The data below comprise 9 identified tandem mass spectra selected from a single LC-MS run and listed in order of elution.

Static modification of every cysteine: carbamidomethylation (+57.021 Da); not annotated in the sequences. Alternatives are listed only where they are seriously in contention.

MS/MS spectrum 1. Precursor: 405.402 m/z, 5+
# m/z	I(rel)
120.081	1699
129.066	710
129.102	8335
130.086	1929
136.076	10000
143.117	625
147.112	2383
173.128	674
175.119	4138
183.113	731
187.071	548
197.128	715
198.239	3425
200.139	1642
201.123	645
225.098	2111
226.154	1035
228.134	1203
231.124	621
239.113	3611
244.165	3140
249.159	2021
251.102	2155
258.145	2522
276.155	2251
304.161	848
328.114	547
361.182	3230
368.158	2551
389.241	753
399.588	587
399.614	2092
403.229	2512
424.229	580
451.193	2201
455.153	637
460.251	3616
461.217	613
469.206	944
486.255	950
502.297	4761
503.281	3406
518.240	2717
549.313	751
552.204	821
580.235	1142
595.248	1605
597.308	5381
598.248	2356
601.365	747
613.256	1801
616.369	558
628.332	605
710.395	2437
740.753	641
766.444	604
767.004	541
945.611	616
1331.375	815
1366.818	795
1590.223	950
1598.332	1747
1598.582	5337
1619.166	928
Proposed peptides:
#1 KKTDTSTPDDSHLHVGER [90%]
Matched intensity: 26%
Backbone bonds with an ion: 8 of 17
Peak labels: 175.12: y_1 | 304.16: y_2 | 361.18: y_3 | 460.25: y_4 | 597.31: y_5 | 710.40: y_6 | 424.23: y_7^2+ | 129.10: b_2^2+ | 228.13: b_4-H2O^2+ | 328.11: PDD internal | 455.15: DDSH internal | 552.20: PDDSH internal

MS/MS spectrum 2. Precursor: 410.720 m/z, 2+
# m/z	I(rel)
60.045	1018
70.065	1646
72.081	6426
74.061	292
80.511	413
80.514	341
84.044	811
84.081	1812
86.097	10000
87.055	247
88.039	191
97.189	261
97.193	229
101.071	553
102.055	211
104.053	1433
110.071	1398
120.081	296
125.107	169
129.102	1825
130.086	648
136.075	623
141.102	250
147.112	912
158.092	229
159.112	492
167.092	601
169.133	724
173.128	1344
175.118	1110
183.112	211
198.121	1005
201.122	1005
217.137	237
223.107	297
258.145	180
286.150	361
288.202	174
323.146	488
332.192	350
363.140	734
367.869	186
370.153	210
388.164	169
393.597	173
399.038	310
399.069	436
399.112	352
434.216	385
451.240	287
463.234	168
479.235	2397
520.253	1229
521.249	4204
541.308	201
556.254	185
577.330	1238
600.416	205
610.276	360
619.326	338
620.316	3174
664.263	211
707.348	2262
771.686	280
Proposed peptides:
#1 LSVSMQR [95%]
Matched intensity: 57%
Backbone bonds with an ion: 5 of 6
Peak labels: 175.12: y_1 | 434.22: y_3 | 521.25: y_4 | 620.32: y_5 | 707.35: y_6 | 201.12: b_2 | 158.09: y_1-NH3 | 286.15: y_2-NH3 | 183.11: b_2-H2O | 173.13: a_2 | 60.05: imm(S) | 72.08: imm(V) | 84.04: imm(Q-NH3) | 86.10: imm(L/I) | 101.07: imm(Q) | 104.05: imm(M)

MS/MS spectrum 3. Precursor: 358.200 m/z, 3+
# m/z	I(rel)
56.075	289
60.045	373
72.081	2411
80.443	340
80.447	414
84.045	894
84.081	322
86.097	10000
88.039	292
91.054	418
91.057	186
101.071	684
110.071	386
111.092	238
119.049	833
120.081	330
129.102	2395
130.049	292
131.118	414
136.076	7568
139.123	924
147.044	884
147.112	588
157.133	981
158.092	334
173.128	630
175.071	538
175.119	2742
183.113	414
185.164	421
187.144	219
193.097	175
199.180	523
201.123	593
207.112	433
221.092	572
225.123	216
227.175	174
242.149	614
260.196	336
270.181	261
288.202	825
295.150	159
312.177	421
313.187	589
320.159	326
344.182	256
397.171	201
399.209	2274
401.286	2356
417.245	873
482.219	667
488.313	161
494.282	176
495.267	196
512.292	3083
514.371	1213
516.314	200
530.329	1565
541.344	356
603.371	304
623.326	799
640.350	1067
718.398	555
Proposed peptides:
#1 YGVLQLSHR [99%]
Matched intensity: 62%
Backbone bonds with an ion: 7 of 8
Peak labels: 175.12: y_1 | 312.18: y_2 | 399.21: y_3 | 512.29: y_4 | 640.35: y_5 | 221.09: b_2 | 320.16: b_3 | 158.09: y_1-NH3 | 295.15: y_2-NH3 | 494.28: y_4-H2O | 495.27: y_4-NH3 | 623.33: y_5-NH3 | 193.10: a_2 | 173.13: LS-CO internal | 183.11: LS-H2O internal | 201.12: LS internal | 242.15: LQ internal | 270.18: GVL internal | 60.05: imm(S) | 72.08: imm(V) | 84.05: imm(Q-NH3) | 86.10: imm(L/I) | 101.07: imm(Q) | 110.07: imm(H) | 136.08: imm(Y)

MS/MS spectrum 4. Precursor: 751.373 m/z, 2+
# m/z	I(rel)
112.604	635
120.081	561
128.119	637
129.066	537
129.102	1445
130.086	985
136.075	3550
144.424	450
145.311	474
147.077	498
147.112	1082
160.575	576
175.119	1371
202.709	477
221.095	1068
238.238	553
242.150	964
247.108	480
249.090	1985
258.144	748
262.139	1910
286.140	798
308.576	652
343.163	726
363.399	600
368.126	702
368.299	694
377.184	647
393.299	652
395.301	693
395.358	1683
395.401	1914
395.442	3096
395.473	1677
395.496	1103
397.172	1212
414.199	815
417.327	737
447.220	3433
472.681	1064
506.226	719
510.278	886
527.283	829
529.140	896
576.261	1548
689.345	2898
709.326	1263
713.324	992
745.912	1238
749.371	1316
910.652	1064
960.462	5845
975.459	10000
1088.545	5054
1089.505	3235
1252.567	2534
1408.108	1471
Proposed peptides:
#1 DGLQLPESEEEKK [90%]
Matched intensity: 28%
Backbone bonds with an ion: 5 of 12
Peak labels: 147.11: y_1 | 749.37: y_6 | 975.46: y_8 | 1088.55: y_9 | 286.14: b_3 | 414.20: b_4 | 527.28: b_5 | 129.10: y_1-H2O | 130.09: y_1-NH3 | 397.17: b_4-NH3 | 258.14: a_3
Probable co-eluting peptide: M[Oxidation]TYEGDVLEGQDK (2+), giving 249.09: b_2 | 262.14: y_2 | 447.22: y_4 | 576.26: y_5 | 689.35: y_6 | 960.46: y_9 | 1089.51: y_10 | 1252.57: y_11

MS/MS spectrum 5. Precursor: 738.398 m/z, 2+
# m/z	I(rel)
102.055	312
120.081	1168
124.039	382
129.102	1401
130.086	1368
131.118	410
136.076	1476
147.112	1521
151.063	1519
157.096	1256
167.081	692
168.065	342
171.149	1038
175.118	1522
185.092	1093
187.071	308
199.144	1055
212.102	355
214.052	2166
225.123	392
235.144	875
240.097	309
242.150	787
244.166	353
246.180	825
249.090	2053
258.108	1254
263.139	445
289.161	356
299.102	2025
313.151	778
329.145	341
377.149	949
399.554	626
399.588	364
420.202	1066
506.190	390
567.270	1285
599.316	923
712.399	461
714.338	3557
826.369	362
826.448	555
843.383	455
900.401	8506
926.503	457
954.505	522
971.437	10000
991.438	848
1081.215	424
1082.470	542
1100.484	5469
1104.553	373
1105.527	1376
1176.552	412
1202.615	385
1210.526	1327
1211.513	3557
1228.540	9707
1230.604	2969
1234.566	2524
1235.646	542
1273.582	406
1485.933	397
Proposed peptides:
#1 IRDVDLNQFEVK [90%]
Matched intensity: 14%
Backbone bonds with an ion: 6 of 11
Peak labels: 147.11: y_1 | 246.18: y_2 | 599.32: b_5 | 712.40: b_6 | 826.45: b_7 | 954.51: b_8 | 1230.60: b_10 | 129.10: y_1-H2O | 130.09: y_1-NH3 | 926.50: a_8 | 1202.62: a_10 | 102.06: imm(E) | 120.08: imm(F)
Probable co-eluting peptide: TM[Oxidation]QEAGEFFMNR (2+), giving 175.12: y_1 | 249.09: b_2 | 289.16: y_2 | 377.15: b_3 | 420.20: y_3 | 506.19: b_4 | 567.27: y_4 | 714.34: y_5 | 843.38: y_6 | 900.40: y_7 | 971.44: y_8 | 1100.48: y_9 | 1228.54: y_10

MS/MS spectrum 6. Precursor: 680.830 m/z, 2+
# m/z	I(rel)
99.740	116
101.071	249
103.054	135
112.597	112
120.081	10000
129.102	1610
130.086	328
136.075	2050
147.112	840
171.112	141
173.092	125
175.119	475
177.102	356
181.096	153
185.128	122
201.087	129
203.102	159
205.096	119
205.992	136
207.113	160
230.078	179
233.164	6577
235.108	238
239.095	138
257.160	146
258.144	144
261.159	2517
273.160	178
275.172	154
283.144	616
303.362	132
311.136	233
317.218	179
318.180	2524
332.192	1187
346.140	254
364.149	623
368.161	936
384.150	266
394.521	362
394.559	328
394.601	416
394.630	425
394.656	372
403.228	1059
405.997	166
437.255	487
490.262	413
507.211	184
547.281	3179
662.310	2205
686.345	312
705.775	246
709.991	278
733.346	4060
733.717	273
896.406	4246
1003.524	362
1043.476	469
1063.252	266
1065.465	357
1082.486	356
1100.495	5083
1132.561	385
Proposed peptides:
#1 FLGFYADGSAGQK [99%]
Matched intensity: 86%
Backbone bonds with an ion: 11 of 12
Peak labels: 147.11: y_1 | 275.17: y_2 | 332.19: y_3 | 403.23: y_4 | 490.26: y_5 | 547.28: y_6 | 662.31: y_7 | 733.35: y_8 | 896.41: y_9 | 1043.48: y_10 | 1100.50: y_11 | 261.16: b_2 | 318.18: b_3 | 129.10: y_1-H2O | 130.09: y_1-NH3 | 257.16: y_2-H2O | 258.14: y_2-NH3 | 1082.49: y_11-H2O | 233.16: a_2 | 171.11: LG internal | 177.10: GF-CO internal | 205.10: GF internal | 207.11: YA-CO internal | 235.11: YA internal | 283.14: FY-CO internal | 311.14: FY internal | 368.16: GFY internal | 101.07: imm(Q) | 120.08: imm(F) | 136.08: imm(Y)

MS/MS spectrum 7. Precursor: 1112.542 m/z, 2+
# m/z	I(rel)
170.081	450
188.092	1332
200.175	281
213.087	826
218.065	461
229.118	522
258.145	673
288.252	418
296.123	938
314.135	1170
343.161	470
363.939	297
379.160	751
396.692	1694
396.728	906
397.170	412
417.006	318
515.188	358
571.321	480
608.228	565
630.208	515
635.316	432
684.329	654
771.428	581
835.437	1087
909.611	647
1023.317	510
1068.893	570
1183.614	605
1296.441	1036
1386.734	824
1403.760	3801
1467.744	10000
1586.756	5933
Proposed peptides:
#1 IDNPDTTPSTSFLSIM[Oxidation]NVQK [90%]
Matched intensity: 48%
Backbone bonds with an ion: 5 of 19
Peak labels: 635.32: y_5 | 835.44: y_7 | 1467.74: y_13 | 229.12: b_2 | 343.16: b_3 | 258.15: y_2-NH3 | 571.32: y_5-CH4SO | 1403.76: y_13-CH4SO | 296.12: PDT-H2O internal | 314.14: PDT internal

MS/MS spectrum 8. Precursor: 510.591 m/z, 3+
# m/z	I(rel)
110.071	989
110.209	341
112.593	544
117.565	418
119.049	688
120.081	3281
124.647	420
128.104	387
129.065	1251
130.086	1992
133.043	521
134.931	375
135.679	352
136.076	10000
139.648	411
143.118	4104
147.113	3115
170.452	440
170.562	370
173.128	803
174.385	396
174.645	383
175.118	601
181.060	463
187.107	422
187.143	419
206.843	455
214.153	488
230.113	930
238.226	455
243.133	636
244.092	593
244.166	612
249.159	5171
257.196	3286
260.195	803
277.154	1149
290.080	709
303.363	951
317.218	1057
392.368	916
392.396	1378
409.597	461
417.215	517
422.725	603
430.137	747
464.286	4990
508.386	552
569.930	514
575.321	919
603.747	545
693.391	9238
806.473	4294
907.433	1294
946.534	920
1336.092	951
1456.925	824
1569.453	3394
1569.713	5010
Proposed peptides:
#1 YLECSALTQFGLK [99%]
Matched intensity: 56%
Backbone bonds with an ion: 7 of 12
Peak labels: 147.11: y_1 | 260.20: y_2 | 317.22: y_3 | 464.29: y_4 | 693.39: y_6 | 806.47: y_7 | 277.15: b_2 | 130.09: y_1-NH3 | 575.32: y_5-NH3 | 946.53: y_9-H2O | 249.16: a_2 | 230.11: TQ internal | 243.13: LE internal | 290.08: EC internal | 120.08: imm(F) | 133.04: imm(C(cam)) | 136.08: imm(Y)

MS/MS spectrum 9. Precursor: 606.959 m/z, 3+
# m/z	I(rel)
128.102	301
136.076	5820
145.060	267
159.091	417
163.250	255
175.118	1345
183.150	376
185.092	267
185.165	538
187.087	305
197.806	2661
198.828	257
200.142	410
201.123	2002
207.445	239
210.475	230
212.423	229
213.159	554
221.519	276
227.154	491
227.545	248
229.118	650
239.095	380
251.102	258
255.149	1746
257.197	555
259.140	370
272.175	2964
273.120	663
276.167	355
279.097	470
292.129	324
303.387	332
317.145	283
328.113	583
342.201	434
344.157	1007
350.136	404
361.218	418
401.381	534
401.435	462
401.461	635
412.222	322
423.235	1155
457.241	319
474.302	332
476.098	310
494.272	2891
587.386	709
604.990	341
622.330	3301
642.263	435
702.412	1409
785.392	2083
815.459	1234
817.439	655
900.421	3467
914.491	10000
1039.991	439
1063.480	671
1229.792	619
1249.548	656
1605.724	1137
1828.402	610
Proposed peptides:
#1 SGQAILDAYDYQAFTR [99%]
Matched intensity: 39%
Backbone bonds with an ion: 13 of 15
Peak labels: 175.12: y_1 | 276.17: y_2 | 423.24: y_3 | 494.27: y_4 | 622.33: y_5 | 785.39: y_6 | 900.42: y_7 | 1063.48: y_8 | 1249.55: y_10 | 145.06: b_2 | 273.12: b_3 | 344.16: b_4 | 457.24: b_5 | 259.14: y_2-NH3 | 342.20: ILD internal | 350.14: DAY internal | 136.08: imm(Y)
Probable co-eluting peptide: WIPDDLIVSR (2+), giving 361.22: y_3 | 474.30: y_4 | 587.39: y_5 | 702.41: y_6 | 817.44: y_7 | 914.49: y_8

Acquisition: In terms of species, the sample is from Schistosoma mansoni. The sample: material: esophageal fragment of adult worm; time: adult, 45 days after mouse infection. Protease used: trypsin. The instrument was Q Exactive HF.